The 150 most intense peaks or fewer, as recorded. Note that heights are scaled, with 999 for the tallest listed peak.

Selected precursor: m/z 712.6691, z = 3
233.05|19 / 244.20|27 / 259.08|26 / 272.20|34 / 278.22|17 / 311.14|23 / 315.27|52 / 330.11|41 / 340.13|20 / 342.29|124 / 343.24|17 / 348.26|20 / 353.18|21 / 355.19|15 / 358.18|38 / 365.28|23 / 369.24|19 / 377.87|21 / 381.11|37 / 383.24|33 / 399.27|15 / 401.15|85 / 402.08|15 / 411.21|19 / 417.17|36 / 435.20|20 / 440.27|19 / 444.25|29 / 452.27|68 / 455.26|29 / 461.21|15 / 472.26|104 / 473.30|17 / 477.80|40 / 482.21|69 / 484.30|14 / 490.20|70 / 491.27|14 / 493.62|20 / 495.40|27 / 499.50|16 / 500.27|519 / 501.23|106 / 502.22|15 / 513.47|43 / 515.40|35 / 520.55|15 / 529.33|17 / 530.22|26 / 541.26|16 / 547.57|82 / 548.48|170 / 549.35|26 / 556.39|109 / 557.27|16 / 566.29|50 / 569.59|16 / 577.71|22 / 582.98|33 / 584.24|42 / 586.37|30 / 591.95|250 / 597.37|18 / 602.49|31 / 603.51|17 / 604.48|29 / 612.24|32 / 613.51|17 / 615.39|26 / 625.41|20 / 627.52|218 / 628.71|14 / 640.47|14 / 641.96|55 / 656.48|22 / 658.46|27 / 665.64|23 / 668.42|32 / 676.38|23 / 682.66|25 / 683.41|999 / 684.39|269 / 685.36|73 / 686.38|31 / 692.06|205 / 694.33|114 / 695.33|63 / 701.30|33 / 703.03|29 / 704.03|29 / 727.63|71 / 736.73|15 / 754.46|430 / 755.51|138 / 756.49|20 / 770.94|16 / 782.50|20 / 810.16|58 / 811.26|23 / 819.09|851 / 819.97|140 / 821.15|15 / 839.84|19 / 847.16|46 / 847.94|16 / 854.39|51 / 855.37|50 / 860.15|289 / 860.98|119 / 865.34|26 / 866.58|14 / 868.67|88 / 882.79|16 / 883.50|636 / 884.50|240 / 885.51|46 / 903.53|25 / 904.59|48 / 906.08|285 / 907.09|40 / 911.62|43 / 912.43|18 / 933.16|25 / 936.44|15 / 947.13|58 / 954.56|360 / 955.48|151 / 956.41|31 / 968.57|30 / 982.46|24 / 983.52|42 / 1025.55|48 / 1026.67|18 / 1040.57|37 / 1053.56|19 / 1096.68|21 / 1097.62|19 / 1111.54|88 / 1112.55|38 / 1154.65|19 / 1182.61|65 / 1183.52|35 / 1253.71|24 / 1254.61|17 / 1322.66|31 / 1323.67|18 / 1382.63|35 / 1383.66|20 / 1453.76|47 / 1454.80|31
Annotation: 272.20 b(3), 315.27 y(3), 342.29 y(7)^2, 383.24 b(4)-H2O, 401.15 b(4), 402.08 b(4) isotope, 444.25 y(4), 472.26 a(5), 500.27 b(5), 501.23 b(5) isotope, 513.47 y(11)^2, 515.40 y(5), 547.57 b(12)-H2O^2, 556.39 b(12)^2, 586.37 y(6), 591.95 b(13)^2, 627.52 b(14)^2, 641.96 y(14)^2, 668.42 b(7), 683.41 y(7), 684.39 y(7) isotope, 692.06 b(15)^2, 754.46 y(8), 755.51 y(8) isotope, 819.09 y(18)^2, 854.39 b(9), 868.67 y(19)^2, 883.50 y(9), 884.50 y(9) isotope, 933.16 y(20)^2, 954.56 y(10), 983.52 b(10), 1025.55 y(11), 1026.67 y(11) isotope, 1040.57 b(11), 1096.68 y(12), 1097.62 y(12) isotope, 1111.54 b(12), 1112.55 b(12) isotope, 1182.61 b(13), 1183.52 b(13) isotope, 1253.71 b(14), 1254.61 b(14) isotope, 1382.63 b(15), 1383.66 b(15) isotope, 1453.76 b(16), 1454.80 b(16) isotope
Possible sequences:
- AAEEVPAGEEGAAAEAPAAEAPK [99%]
Modifications: none; Formula: C90H142N24O36; Intensity explained: 63%; Bond coverage: 16 of 22; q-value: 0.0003; Organism: Chlamydomonas reinhardtii; Observed mass: 2134.985 Da

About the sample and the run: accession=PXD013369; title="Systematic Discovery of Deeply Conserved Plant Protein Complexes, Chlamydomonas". Sample organism: Chlamydomonas reinhardtii. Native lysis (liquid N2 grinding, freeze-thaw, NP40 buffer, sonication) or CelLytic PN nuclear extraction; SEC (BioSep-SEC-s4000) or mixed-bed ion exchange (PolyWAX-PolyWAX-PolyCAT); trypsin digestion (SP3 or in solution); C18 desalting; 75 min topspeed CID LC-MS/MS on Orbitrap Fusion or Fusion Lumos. The sample: run type: fraction series; strain: UTEX 2337 (cell wall-less); material: whole cells; extract: nuclear extract (CelLytic PN kit); method: size exclusion fractionation (BioSep-SEC-s4000), Orbitrap Fusion; fraction: 34. The digestion used trypsin. Low-resolution MS/MS; allow 0.5 m/z on fragment masses.